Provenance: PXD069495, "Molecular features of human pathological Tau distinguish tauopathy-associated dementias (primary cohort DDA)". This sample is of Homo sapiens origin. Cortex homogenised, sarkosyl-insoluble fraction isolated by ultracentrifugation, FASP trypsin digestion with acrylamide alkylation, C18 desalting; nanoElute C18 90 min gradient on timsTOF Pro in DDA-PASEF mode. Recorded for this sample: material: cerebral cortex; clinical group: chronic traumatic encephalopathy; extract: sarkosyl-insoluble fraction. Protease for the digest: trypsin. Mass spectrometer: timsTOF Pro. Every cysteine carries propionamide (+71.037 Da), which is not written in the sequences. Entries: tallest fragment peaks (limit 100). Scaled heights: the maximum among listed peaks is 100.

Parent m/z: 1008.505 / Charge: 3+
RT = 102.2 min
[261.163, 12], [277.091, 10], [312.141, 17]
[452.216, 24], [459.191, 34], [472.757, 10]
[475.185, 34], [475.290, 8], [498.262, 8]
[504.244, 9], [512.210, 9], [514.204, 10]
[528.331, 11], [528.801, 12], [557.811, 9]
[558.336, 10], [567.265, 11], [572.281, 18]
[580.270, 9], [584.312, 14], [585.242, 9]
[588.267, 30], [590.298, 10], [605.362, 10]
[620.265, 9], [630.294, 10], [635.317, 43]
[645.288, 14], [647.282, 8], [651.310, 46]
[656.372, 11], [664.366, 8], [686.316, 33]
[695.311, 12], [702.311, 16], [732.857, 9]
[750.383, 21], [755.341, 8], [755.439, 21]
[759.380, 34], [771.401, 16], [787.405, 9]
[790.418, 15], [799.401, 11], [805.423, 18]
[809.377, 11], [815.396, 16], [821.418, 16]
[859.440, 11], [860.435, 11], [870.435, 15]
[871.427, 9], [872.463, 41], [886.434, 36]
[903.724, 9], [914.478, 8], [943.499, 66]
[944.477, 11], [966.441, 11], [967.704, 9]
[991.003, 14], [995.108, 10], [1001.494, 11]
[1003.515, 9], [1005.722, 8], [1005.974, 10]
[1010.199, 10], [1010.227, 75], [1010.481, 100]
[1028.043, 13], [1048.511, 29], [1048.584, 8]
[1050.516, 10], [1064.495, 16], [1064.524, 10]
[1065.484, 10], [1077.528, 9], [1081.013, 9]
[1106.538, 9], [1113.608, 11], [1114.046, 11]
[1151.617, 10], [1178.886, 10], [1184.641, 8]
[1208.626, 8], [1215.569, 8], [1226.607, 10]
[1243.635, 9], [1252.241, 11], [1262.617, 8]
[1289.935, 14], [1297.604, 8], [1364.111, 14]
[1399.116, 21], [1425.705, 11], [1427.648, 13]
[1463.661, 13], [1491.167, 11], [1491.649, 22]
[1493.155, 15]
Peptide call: [Formyl]-VSMELGGLAPFIVFDSANVDQAVAGAMASK - 0.40
Observed mass: 3022.493 Da
Fragment annotation: 635.317 [y_7], 886.434 [b_9], 475.185 [b_4], 588.267 [b_5], 1048.511 [y_11], 805.423 [y_9], 702.311 [b_7], 815.396 [b_8], 645.288 [b_6], 1243.635 [b_12], 787.405 [y_9-H2O]